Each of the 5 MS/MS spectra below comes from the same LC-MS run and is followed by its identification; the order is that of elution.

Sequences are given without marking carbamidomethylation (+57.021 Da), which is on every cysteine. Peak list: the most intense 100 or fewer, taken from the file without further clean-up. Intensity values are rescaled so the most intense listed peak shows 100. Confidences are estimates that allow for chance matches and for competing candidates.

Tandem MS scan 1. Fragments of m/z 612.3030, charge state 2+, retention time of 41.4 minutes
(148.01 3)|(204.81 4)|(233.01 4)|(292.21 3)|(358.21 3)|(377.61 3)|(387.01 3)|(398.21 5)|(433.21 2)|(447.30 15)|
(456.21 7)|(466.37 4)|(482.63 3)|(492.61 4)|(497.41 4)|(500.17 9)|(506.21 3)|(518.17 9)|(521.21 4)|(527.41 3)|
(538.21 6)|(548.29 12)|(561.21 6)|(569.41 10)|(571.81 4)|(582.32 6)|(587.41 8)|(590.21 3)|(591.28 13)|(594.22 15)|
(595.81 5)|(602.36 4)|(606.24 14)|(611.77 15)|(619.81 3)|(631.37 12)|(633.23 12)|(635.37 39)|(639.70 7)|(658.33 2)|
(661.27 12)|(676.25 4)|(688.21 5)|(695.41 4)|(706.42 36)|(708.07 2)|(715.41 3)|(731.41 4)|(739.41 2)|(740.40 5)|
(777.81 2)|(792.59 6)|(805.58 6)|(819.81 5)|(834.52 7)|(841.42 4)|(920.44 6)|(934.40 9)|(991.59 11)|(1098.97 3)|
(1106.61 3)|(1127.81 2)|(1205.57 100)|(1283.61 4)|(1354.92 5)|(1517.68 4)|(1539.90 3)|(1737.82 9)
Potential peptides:
#1 TMATLSATGQDK - almost certain, 99%
Modified residues: none; Molecular formula: C49H86N14O20S; Bonds covered: 6 of 11; Species: Desulfonema magnum
Assignments:
447.30,y4
548.29,y5
706.42,y7
920.44,y9
991.59,y10
518.17,b5
834.52,b9
602.36,y6-NH3
500.17,b5-H2O
587.41,b6-H2O
658.33,b7-H2O

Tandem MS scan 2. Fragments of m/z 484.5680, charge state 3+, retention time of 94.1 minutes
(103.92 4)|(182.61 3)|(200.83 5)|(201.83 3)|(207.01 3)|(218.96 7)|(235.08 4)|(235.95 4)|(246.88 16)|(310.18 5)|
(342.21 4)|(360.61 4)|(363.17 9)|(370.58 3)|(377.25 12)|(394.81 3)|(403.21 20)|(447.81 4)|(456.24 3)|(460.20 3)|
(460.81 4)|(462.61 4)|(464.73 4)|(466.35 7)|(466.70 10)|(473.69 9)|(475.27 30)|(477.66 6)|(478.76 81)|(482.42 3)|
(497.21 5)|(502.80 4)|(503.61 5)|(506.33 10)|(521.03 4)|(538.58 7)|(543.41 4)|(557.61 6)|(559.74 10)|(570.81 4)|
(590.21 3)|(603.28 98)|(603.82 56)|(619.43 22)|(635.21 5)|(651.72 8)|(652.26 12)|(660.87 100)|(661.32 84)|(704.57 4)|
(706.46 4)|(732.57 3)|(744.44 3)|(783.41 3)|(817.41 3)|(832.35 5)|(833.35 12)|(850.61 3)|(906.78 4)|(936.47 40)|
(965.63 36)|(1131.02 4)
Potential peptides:
#1 MDSDRDILEMVK - almost certain, 99%
Modified residues: none; Molecular formula: C59H102N16O22S2; Bonds covered: 7 of 11; Species: Desulfonema magnum
Assignments:
377.25,y3
506.33,y4
619.43,y5
310.18,y5²⁺
732.57,y6
559.74,y9²⁺
603.28,y10²⁺
660.87,y11²⁺
360.61,b6²⁺
833.35,b7
473.69,b8²⁺
652.26,y11-NH3²⁺ or y11-H2O²⁺
478.76,p-H2O³⁺

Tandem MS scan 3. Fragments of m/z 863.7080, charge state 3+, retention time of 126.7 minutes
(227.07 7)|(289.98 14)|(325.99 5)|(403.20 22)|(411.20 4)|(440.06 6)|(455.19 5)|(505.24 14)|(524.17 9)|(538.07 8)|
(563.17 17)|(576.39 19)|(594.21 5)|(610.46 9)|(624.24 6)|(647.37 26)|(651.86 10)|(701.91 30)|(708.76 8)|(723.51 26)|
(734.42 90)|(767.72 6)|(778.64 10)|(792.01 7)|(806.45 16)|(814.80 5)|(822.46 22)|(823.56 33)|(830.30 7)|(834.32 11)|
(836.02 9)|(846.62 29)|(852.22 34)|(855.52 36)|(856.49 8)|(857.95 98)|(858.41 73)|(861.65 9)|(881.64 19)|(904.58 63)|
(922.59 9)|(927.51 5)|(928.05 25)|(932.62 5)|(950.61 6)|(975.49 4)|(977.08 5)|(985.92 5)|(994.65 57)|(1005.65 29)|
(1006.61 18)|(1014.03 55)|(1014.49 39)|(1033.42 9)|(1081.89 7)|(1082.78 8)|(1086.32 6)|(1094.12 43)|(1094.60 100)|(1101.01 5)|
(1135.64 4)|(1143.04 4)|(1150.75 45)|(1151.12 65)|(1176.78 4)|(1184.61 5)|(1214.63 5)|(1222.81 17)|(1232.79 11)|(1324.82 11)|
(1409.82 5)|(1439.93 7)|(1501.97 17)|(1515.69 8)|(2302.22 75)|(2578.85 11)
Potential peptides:
#1 CELCGNIVEVLHGGEGELVCCGK - almost certain, 99%
Modified residues: only the fixed ones; Molecular formula: C105H173N31O37S4; Bonds covered: 11 of 22; Species: Desulfonema magnum
Assignments:
524.17,y4
922.59,y8
651.86,y12²⁺
708.76,y13²⁺
822.46,y15²⁺
985.92,y18²⁺
1014.03,y19²⁺
1094.12,y20²⁺
1150.75,y21²⁺
767.72,y21³⁺
289.98,b2
403.20,b3
563.17,b4
734.42,b6
834.32,b15²⁺
927.51,b17²⁺
830.30,b7-NH3
1184.61,b21-H2O²⁺
1033.42,b19²⁺ or y9-H2O
857.95,p-H2O³⁺

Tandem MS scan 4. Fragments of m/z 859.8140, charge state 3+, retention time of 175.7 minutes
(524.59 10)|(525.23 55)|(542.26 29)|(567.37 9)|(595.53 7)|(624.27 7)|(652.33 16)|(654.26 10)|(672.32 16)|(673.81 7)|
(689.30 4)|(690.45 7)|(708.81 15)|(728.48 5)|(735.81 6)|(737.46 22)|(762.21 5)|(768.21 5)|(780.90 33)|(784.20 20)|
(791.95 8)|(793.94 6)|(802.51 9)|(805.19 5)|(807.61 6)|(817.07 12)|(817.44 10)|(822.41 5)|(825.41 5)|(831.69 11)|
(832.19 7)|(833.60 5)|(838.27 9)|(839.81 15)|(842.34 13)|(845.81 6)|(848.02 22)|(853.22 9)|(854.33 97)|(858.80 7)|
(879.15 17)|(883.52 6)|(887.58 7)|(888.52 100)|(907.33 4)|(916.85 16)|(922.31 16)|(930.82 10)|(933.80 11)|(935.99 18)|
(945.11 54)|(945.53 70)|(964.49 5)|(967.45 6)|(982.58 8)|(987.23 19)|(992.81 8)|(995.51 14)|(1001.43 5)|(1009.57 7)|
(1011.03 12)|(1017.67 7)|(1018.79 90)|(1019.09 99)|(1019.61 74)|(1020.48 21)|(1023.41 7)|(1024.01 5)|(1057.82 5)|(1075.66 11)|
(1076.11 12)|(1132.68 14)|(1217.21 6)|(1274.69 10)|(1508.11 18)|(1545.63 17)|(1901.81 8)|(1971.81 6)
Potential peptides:
#1 GAADNIFINTSGIGLIPAVADIAVHK - highly likely, 90%
Modified residues: none; Molecular formula: C116H189N31O35; Bonds covered: 10 of 25; Species: Desulfonema magnum
Assignments:
567.37,y5
652.33,y13²⁺
708.81,y14²⁺
737.46,y15²⁺
780.90,y16²⁺
831.69,y17²⁺
888.52,y18²⁺
945.53,y19²⁺
1018.79,y20²⁺
817.44,y24³⁺
542.26,b6
689.30,b7
802.51,b8
1017.67,b10
1274.69,b13
728.48,y15-H2O²⁺
1009.57,y20-H2O²⁺
525.23,b6-NH3
672.32,b7-NH3

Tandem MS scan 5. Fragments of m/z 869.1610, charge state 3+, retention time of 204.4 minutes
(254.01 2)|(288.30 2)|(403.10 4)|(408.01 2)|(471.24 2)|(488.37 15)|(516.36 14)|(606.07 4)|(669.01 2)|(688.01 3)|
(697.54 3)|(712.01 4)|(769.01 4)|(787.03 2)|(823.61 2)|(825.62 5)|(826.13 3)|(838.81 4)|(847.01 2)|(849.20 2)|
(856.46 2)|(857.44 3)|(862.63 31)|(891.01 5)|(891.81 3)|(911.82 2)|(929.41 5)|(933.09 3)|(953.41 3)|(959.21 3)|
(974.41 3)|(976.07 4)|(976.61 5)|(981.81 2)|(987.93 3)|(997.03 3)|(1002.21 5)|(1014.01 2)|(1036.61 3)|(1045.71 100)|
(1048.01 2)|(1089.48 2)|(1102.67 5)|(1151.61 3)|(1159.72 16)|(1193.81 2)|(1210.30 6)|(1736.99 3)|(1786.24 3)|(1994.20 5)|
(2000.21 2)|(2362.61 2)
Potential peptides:
#1 WTDIPEDVLNVLSIWRPSPLVR - highly likely, 90%
Modified residues: none; Molecular formula: C121H189N31O33; Bonds covered: 10 of 21; Species: Desulfonema magnum
Assignments:
606.07,y10²⁺
712.01,y12²⁺
769.01,y13²⁺
825.62,y14²⁺
997.03,y17²⁺
1045.71,y18²⁺
697.54,y18³⁺
1159.72,y20²⁺
1210.30,y21²⁺
288.30,b2
403.10,b3
516.36,b4
857.44,b7
1036.61,y18-H2O²⁺
488.37,a4

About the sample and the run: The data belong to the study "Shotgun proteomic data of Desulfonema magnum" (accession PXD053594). The material is from Desulfonema magnum str. Montpellier. Digested with trypsin. Source instrument: Bruker Daltonics amaZon series. Low-resolution MS/MS; allow 0.5 m/z on fragment masses.